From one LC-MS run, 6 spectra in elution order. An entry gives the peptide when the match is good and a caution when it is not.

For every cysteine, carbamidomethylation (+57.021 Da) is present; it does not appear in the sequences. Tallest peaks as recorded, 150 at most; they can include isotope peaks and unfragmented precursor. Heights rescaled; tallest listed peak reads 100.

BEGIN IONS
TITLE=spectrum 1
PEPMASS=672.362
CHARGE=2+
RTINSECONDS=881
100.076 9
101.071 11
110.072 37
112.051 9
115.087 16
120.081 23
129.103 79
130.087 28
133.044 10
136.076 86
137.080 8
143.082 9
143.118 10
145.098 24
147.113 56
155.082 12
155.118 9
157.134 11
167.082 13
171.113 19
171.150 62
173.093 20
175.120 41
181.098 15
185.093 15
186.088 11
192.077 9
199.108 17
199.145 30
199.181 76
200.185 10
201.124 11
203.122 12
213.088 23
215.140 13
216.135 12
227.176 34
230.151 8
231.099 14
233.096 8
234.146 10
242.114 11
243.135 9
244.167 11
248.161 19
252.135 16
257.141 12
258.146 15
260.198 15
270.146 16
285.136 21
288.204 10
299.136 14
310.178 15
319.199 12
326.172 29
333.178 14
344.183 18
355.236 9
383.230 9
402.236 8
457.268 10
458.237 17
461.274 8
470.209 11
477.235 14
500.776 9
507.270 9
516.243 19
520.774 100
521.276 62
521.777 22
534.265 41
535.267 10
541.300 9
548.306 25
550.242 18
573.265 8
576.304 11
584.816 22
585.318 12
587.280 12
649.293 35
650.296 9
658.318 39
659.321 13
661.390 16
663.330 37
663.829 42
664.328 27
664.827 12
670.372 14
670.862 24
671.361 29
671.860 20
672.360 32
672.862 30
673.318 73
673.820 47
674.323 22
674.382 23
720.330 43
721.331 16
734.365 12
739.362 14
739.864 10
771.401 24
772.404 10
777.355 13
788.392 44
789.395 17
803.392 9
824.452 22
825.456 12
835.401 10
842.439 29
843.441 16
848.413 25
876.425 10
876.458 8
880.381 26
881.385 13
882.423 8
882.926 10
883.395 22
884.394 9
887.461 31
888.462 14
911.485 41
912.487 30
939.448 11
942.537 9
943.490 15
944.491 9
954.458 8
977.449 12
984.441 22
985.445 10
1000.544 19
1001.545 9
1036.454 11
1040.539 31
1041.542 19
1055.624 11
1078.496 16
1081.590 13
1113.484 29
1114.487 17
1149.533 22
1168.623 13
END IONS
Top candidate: ATSGLSYISKGEK with an M+3 precursor
Match confidence: near certain, 99%
Calculated mass: 1339.6983 Da
Annotated peaks: 147.113: y1 | 333.178: y3 | 461.274: y4 | 548.306: y5 | 661.390: y6 | 824.452: y7 | 911.485: y8 | 1081.590: y10 | 541.300: y10++ | 1168.623: y11 | 584.816: y11++ | 173.093: b2 | 129.103: y1-H2O | 130.087: y1-NH3 | 258.146: y2-H2O | 576.304: y11-NH3++ | 155.082: b2-H2O | 242.114: b3-H2O | 299.136: b4-H2O | 145.098: a2 | 670.862: p++ | 136.076: imm(Y) | 137.080: imm(Y) M+1 | 585.318: y11++ M+1 | 671.361: p++ M+1 | 671.860: p++ M+2 | 672.360: p++ M+3 | 825.456: y7 M+1 | 912.487: y8 M+1

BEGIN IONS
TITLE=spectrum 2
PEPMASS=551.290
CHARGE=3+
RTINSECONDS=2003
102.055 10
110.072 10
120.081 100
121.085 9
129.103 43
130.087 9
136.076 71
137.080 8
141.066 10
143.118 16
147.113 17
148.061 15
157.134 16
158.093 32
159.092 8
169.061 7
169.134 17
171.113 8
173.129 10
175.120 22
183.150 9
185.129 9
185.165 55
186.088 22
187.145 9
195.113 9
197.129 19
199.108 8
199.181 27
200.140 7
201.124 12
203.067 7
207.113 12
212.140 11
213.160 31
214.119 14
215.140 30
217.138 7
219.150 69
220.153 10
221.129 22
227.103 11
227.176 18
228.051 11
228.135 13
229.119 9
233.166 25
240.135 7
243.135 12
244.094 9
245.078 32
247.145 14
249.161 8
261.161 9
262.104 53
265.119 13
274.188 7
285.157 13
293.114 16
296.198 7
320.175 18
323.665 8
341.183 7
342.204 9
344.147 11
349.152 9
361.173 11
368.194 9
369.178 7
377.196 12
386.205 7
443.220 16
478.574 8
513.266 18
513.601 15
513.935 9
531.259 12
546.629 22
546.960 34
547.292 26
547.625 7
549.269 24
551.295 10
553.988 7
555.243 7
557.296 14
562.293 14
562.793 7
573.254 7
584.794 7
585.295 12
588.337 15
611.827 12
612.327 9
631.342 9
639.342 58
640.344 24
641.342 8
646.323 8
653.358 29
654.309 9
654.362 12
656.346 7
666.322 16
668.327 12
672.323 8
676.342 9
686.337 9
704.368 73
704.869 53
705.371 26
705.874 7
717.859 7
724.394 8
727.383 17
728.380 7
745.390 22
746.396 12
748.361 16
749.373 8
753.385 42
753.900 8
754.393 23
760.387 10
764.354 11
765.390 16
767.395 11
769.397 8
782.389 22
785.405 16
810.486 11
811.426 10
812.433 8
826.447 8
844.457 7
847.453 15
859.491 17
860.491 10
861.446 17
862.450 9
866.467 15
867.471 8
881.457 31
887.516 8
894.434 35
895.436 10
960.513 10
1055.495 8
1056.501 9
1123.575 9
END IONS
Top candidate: LPESSATVINPVHMR with an M+1 precursor
Match confidence: very likely, 90%
Calculated mass: 1649.8559 Da
Annotated peaks: 175.120: y1 | 443.220: y3 | 639.342: y5 | 320.175: y5++ | 753.385: y6 | 377.196: y6++ | 866.467: y7 | 656.346: y12++ | 769.397: y14++ | 513.266: y14+++ | 585.295: b6 | 686.337: b7 | 785.405: b8 | 158.093: y1-NH3 | 760.387: y14-H2O++ | 668.327: b7-H2O | 767.395: b8-H2O | 183.150: a2 | 557.296: a6 | 102.055: imm(E) | 110.072: imm(H) | 513.601: y14+++ M+1 | 513.935: y14+++ M+2 | 640.344: y5 M+1 | 641.342: y5 M+2 | 754.393: y6 M+1 | 867.471: y7 M+1

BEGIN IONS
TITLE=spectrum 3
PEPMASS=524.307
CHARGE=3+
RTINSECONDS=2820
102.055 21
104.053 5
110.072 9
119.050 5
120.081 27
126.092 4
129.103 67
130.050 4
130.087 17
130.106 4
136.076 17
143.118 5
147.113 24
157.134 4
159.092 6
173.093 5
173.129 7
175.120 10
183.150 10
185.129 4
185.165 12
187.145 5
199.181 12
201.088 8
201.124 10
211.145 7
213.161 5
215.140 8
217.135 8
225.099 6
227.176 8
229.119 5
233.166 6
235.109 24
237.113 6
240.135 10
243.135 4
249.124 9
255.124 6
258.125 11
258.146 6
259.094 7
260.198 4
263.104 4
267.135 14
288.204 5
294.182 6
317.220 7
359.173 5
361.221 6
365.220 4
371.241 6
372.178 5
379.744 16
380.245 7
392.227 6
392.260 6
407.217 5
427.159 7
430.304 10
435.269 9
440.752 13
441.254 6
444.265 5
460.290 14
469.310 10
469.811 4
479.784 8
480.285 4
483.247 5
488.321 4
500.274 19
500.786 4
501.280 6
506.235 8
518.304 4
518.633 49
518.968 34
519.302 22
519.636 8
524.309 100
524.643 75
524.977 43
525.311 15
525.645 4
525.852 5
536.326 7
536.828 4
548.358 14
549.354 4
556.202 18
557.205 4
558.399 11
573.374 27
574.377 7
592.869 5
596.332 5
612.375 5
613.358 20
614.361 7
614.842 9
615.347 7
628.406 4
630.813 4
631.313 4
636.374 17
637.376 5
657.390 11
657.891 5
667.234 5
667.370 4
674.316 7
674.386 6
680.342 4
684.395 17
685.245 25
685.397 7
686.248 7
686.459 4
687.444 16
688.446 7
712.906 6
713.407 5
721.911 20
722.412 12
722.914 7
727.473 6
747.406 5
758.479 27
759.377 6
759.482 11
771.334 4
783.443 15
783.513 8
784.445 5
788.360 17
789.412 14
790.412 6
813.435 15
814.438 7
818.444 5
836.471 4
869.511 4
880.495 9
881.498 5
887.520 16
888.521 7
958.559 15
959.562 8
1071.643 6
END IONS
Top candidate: KEE[+14.0157]VLAEAEKLGLK
Match confidence: likely, 80%
Other candidates: other - long shot, 20%
Annotated peaks: 147.113: y1 | 260.198: y2 | 317.220: y3 | 430.304: y4 | 558.399: y5 | 687.444: y6 | 758.479: y7 | 379.744: y7++ | 887.520: y8 | 444.265: y8++ | 958.559: y9 | 479.784: y9++ | 1071.643: y10 | 536.326: y10++ | 657.390: y12++ | 721.911: y13++ | 258.146: b2 | 500.274: b4 | 613.358: b5 | 684.395: b6 | 813.435: b7 | 712.906: b13++ | 129.103: y1-H2O | 130.087: y1-NH3 | 869.511: y8-H2O | 240.135: b2-H2O | 483.247: b4-NH3 | 596.332: b5-NH3 | 667.370: b6-NH3 | 518.304: p-H2O+++ | 518.633: p-NH3+++ | 524.309: p+++ | 372.178: int. EE[+14.0157]V | 102.055: imm(E) | 130.106: y1-H2O M+1 | 380.245: y7++ M+1 | 480.285: y9++ M+1 | 501.280: b4 M+1 | 518.968: p-NH3+++ M+1 | 519.302: p-NH3+++ M+2 | 519.636: p-NH3+++ M+3 | 524.643: p+++ M+1 | 524.977: p+++ M+2 | 525.311: p+++ M+3 | 536.828: y10++ M+1 | 614.361: b5 M+1 | 657.891: y12++ M+1 | 685.397: b6 M+1 | 688.446: y6 M+1 | 713.407: b13++ M+1 | 722.412: y13++ M+1 | 722.914: y13++ M+2 | 759.482: y7 M+1 | 814.438: b7 M+1 | 888.521: y8 M+1 | 959.562: y9 M+1

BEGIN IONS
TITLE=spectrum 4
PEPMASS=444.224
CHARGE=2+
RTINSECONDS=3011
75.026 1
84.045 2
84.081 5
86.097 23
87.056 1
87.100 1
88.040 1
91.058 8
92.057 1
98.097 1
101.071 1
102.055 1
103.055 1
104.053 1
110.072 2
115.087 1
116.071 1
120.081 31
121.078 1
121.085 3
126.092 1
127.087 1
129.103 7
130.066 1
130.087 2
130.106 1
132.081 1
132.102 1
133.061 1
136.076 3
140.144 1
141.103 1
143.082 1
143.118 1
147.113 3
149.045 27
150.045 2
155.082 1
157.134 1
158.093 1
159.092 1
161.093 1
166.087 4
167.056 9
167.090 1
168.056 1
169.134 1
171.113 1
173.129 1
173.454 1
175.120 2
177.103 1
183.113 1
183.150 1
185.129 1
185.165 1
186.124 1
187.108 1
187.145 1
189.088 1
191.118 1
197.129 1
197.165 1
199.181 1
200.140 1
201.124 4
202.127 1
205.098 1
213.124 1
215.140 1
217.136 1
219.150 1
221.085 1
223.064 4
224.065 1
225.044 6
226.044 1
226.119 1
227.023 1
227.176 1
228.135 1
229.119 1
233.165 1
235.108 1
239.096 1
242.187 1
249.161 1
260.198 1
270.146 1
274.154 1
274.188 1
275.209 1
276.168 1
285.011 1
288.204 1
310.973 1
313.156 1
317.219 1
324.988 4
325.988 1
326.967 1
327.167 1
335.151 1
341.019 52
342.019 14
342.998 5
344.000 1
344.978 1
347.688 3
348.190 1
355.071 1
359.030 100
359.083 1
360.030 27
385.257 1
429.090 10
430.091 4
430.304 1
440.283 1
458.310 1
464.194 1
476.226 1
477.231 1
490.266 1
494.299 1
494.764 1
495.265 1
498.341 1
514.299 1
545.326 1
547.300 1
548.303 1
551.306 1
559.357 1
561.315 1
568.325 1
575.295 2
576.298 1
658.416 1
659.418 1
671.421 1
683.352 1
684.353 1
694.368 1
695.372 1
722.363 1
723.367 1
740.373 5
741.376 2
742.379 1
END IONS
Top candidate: FGDRVFF
Match confidence: toss-up, 60%
Other candidates: other - toss-up, 40%
Annotated peaks: 166.087: y1 | 313.156: y2 | 568.325: y4 | 683.352: y5 | 740.373: y6 | 205.098: b2 | 476.226: b4 | 575.295: b5 | 722.363: b6 | 177.103: a2 | 547.300: a5 | 694.368: a6 | 88.040: imm(D) | 120.081: imm(F) | 121.085: imm(F) M+1 | 167.090: y1 M+1 | 477.231: b4 M+1 | 548.303: a5 M+1 | 576.298: b5 M+1 | 684.353: y5 M+1 | 695.372: a6 M+1 | 723.367: b6 M+1 | 741.376: y6 M+1 | 742.379: y6 M+2

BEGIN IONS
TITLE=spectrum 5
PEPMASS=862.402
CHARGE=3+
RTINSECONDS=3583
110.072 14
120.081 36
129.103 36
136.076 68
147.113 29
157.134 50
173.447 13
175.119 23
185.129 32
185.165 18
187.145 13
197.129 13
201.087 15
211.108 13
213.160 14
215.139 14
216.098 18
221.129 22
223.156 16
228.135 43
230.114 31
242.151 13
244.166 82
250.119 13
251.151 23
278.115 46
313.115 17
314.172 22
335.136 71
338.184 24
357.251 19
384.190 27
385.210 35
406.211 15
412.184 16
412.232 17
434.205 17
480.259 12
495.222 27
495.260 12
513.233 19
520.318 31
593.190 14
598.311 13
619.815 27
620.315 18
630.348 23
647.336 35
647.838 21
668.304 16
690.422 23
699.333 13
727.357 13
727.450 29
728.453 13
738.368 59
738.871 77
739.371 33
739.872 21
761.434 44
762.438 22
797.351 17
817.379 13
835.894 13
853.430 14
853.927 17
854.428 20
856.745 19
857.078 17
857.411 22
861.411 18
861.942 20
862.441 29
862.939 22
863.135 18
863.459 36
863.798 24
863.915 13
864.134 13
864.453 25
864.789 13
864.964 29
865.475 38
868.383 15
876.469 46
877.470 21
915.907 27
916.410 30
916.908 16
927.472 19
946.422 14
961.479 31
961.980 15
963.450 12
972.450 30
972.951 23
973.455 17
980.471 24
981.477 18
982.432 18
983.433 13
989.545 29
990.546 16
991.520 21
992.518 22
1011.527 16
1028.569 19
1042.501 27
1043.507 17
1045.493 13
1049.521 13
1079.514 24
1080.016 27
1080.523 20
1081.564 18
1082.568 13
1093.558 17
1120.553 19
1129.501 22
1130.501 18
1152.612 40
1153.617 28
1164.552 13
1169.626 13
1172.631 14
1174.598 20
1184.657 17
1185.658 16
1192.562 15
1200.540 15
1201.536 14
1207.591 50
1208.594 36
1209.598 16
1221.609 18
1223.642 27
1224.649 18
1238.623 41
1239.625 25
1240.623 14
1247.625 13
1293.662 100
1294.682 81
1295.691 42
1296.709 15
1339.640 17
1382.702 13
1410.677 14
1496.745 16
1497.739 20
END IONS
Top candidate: HIGIVGECNIQYAFNAETNDYR with an M+1 precursor
Match confidence: near certain, 99%
Calculated mass: 2583.1812 Da
Annotated peaks: 175.119: y1 | 338.184: y2 | 668.304: y5 | 797.351: y6 | 868.383: y7 | 982.432: y8 | 1129.501: y9 | 1200.540: y10 | 251.151: b2 | 520.318: b5 | 980.471: b9 | 1093.558: b10 | 1221.609: b11 | 963.450: b9-NH3 | 223.156: a2 | 110.072: imm(H) | 120.081: imm(F) | 136.076: imm(Y) | 981.477: b9 M+1 | 983.433: y8 M+1 | 1130.501: y9 M+1 | 1201.536: y10 M+1

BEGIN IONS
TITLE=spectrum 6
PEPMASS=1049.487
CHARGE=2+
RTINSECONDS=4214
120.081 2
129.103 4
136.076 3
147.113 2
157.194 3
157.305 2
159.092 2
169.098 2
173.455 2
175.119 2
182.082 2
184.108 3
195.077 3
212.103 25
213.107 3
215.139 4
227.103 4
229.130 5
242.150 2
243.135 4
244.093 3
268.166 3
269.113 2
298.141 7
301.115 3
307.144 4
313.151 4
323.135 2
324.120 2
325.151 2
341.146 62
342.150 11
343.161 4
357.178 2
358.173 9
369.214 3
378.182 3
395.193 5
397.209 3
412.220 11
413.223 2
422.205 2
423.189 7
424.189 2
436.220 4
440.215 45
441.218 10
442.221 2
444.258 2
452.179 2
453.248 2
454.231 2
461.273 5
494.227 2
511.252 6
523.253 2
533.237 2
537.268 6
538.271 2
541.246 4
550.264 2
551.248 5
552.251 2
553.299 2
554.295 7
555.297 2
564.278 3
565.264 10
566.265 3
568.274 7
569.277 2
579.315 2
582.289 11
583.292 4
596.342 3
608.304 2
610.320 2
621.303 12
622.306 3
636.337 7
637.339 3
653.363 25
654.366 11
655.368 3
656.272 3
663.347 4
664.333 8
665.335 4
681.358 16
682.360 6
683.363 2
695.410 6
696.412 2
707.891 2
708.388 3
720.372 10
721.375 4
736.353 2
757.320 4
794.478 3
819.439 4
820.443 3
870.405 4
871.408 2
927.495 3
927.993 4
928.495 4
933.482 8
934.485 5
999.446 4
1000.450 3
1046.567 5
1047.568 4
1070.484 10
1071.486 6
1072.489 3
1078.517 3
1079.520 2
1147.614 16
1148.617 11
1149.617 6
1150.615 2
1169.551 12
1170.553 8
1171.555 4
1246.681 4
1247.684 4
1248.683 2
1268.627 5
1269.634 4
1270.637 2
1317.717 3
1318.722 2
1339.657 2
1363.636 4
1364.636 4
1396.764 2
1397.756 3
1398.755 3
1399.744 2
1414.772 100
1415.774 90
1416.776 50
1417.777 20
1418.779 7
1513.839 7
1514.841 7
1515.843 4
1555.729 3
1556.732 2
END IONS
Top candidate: GSPTYGQ[+0.9840]HVAVELSEDNHR with an M+1 precursor
Match confidence: toss-up, 55%
Other candidates: GSPTYGQHVAVELSEDNHR with an M+2 precursor - long shot, 10%; other - long shot, 35%
The 1 Da shift has two readings: isotope or deamidation.
Annotated peaks (first sequence): 175.119: y1 | 541.246: y4 | 757.320: y6 | 870.405: y7 | 1169.551: y10 | 1268.627: y11 | 343.161: b4 | 999.446: b10 | 325.151: b4-H2O | 136.076: imm(Y) | 871.408: y7 M+1 | 1000.450: b10 M+1 | 1170.553: y10 M+1 | 1171.555: y10 M+2 | 1269.634: y11 M+1 | 1270.637: y11 M+2

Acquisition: Protease used: trypsin. Fragmentation: HCD; instrument: Orbitrap Fusion Lumos.